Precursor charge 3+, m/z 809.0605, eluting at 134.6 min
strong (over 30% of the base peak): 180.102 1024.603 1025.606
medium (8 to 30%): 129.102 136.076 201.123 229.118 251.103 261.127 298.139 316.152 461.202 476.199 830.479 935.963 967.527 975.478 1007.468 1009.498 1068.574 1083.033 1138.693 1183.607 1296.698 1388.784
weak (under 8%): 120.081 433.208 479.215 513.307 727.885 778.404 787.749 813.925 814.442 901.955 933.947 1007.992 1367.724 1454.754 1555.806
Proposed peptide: IM(ox)FFDEATSALDTHTEQALLR (99%)
Molecular formula: C106H165N27O36S; Theoretical neutral mass: 2424.1631 Da; Precursor error: -1.4 ppm; Protein: Iron-sulfur clusters transporter ATM1, mitochondrial (ATM1, P40416); Protein's organism: Saccharomyces cerevisiae; Order not shown by the fragments: I1-M2, D5-E6, T15-R21
Fragment assignments:
261.127 b2
1083.033 y19²⁺
1183.607 y10
935.963 y17²⁺
1296.698 y11
1009.498 y18²⁺
830.479 y7
1068.574 y9
967.527 y8
1367.724 y12
813.925 y15²⁺
1454.754 y13
120.081 imm. F
778.404 y14²⁺
1555.806 y14
727.885 y13²⁺

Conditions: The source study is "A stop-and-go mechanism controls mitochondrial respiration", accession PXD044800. The sample was obtained from Saccharomyces cerevisiae. The study asks how assembly of respiratory complex IV and ATP synthase (complex V) is coordinated in yeast mitochondria, identifying the protein Mra1 as a brake on complex IV assembly. Mitochondria from wild-type and knockout yeast were analysed by complexome profiling (blue-native gel slices) and by differential label-free proteomics of triplicate mitochondrial preparations. Conditions of this sample: material: mitochondria. enzyme=trypsin. Measurements were performed with Orbitrap Exploris 480 as the instrument.